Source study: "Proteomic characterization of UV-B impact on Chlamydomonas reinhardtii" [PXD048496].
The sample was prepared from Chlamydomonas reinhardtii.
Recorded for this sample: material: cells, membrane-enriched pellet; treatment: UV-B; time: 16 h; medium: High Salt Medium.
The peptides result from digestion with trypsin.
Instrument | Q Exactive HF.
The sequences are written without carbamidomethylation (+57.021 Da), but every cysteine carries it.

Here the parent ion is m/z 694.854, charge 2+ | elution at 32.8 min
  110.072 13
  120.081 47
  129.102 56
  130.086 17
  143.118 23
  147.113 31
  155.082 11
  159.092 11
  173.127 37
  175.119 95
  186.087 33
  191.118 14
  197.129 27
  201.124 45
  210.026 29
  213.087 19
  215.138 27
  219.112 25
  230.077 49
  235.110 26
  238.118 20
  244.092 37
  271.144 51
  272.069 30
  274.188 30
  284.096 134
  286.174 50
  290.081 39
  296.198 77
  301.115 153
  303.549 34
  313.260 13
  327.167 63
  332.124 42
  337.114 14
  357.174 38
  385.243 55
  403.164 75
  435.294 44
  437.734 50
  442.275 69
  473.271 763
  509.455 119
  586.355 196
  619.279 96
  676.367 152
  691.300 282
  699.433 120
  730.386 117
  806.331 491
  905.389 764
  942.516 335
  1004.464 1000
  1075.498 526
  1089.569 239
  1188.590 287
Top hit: VTLAVVDCCPVR (confidence 0.99)
Calculated monoisotopic mass: 1387.6952 Da | Intensity explained: 52% | Backbone bonds with an ion: 8 of 11 | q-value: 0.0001 | Protein: Uncharacterized protein (CHLRE_13g587100v5, A8HUP3) | Species: Chlamydomonas reinhardtii | Observed mass: 1387.693 Da
Fragment assignments:
175.119	y1
274.188	y2
691.300	y5
806.331	y6
905.389	y7
1004.464	y8
1075.498	y9
1188.590	y10
201.124	b2
385.243	b4
296.198	b3-H2O
173.127	a2
197.129	internal PV
215.138	internal TL
286.174	internal TLA